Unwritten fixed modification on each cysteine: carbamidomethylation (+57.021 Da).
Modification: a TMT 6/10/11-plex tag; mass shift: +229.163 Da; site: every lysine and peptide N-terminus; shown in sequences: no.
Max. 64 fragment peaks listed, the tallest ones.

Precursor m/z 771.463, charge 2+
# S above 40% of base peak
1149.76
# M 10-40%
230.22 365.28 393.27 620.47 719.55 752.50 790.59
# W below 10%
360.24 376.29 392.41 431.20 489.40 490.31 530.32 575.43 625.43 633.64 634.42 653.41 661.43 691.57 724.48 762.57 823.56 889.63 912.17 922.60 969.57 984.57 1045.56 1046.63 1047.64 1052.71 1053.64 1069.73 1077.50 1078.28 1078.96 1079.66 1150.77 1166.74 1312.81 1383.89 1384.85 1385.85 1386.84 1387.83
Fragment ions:
* 376.29 = y1
* 489.40 = y2
* 620.47 = y3
* 719.55 = y4
* 790.59 = y5
* 889.63 = y6
* 1052.71 = y7
* 1149.76 = y8
* 393.27 = b1
* 653.41 = b3
* 752.50 = b4
* 823.56 = b5
* 922.60 = b6
* 1053.64 = b7
* 1166.74 = b8
* 365.28 = a1
* 625.43 = a3
* 724.48 = a4
* 1150.77 = y8 13C
Possible sequences:
1. YPYVAVMLK (0.99)
Modified residues: only the fixed ones
Formula: C69[13C]8H122N12[15N]2O16S
Theoretical neutral mass: 1540.9093 Da
Intensity explained: 75%
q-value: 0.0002
Protein match: COMM domain-containing protein 6 (COMMD6, Q7Z4G1)
Species: Homo sapiens

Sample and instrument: Taxonomy: Homo sapiens. Sample details: run type: fraction series; strain: Jurkat; material: cells; health: T-cell acute lymphoblastic leukemia cell line; time: 4 hours; tmt channels: vehicle (DMSO) x3, ALV1 1 µM, ALV2 1 µM; fraction: 16. The sample was digested using trypsin. The mass spectrometer used was Orbitrap Fusion Lumos, with CID as the fragmentation method. Fragment tolerance: 0.5 m/z.